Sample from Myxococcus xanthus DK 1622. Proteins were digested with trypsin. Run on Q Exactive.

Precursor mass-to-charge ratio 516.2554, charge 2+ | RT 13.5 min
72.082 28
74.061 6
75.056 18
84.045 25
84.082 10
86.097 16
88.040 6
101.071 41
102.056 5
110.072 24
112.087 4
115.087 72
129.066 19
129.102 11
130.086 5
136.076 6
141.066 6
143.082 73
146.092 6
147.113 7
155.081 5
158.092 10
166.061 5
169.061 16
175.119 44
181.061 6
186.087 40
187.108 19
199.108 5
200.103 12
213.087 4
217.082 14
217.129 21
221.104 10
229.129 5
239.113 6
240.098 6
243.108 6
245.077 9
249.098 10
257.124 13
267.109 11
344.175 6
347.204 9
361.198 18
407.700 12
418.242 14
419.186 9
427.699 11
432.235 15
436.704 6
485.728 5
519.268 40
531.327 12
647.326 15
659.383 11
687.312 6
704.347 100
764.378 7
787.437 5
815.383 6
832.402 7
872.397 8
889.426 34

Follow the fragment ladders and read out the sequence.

The precursor is at m/z 516.2554, its charge is 2+, and its neutral mass is 1030.496 Da.

y series from the C-terminal end, starting value H2O + H+ (19.018):
y1 175.119: +156.101 = R
y2 361.198: +186.079 = W
y3 432.235: +71.037 = A
y4 519.268: +87.033 = S
y5 647.326: +128.058 = Q
y6 704.347: +57.021 = G
y7 832.402: +128.055 = Q
y8 889.426: +57.024 = G
Intact peptide (MH+) less the final y ion: 142.08 = a gap consistent with A + A

b-ion series, N-terminus onward, starting at 1.007 (a proton):
b2 143.082: +142.075 = a gap consistent with A + A
b3 200.103: +57.021 = G

Partial sequence: {142.075}GQGQSAWR.

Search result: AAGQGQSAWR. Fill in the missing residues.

- AA: calculated 142.074, observed 142.075
The peptide's calculated mass is 1030.494 Da.

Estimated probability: 99%
Peak annotations: 84.045 is Q-NH3 immonium | 101.071 is Q immonium | 112.087 is R-NH3 immonium | 115.087 is a2 | 129.066 is int. AG | 143.082 is b2 | 158.092 is y1-NH3 | 175.119 is y1 | 186.087 is int. GQ | 200.103 is b3 | 243.108 is int. GQG | 257.124 is int. AGQ | 344.175 is y2-NH3 | 361.198 is y2 | 407.700 is y7-H2O^2 | 432.235 is y3 | 436.704 is y8-NH3^2 | 519.268 is y4 | 647.326 is y5 | 704.347 is y6 | 815.383 is y7-NH3 | 832.402 is y7 | 872.397 is y8-NH3 | 889.426 is y8